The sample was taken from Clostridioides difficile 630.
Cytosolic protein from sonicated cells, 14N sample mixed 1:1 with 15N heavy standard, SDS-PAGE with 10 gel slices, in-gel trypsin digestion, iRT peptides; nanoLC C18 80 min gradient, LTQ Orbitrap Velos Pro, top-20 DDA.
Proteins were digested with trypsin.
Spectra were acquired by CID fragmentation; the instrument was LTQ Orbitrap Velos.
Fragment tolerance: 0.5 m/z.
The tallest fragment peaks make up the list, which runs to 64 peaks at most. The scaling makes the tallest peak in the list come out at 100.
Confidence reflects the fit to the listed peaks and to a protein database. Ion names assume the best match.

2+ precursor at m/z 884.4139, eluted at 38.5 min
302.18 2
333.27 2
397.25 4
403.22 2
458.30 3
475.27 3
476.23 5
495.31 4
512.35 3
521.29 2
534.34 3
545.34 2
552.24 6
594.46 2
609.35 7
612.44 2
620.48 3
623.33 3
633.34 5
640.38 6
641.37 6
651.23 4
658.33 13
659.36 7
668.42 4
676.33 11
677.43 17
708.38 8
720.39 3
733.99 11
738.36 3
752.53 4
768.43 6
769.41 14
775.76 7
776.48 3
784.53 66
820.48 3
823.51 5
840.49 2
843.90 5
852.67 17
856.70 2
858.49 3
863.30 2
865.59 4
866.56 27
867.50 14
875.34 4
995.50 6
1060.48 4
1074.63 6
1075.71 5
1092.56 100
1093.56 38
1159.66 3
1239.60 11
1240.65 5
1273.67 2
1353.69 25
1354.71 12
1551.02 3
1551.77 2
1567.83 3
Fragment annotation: 495.31 is y4, 609.35 is y5 +N, 708.38 is y6 +V, 823.51 is y7 +D, 995.50 is y9 +N(deam)G, 1092.56 is y10 +P, 1239.60 is y11 +M(ox), 620.48 is y11^2, 1353.69 is y12 +N, 677.43 is y12^2, 733.99 is y13^2 +I, 1567.83 is y14 +T, 784.53 is y14^2, 302.18 is b3 +TVT, 676.33 is b6 +INM(ox), 1060.48 is b10, 1159.66 is b11 +V, 1273.67 is b12 +N, 1074.63 is y10-H2O, 397.25 is b4-H2O, 512.35 is b5-NH3, 658.33 is b6-H2O, 1093.56 is y10+i, 1240.65 is y11+i, 1354.71 is y12+i
Plausible peptides:
  TVTINM(ox)PN(deam)GDVNNYAK (good)
PTMs: oxidation on M6 and deamidation on N8 | Intensity explained: 65% | Backbone bonds with an ion: 10 of 15 | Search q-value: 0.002 | Protein's organism: Clostridioides difficile | Observed mass: 1766.813 Da | Residues whose order the peaks leave open: T1-V2, N8-G9, N13-K16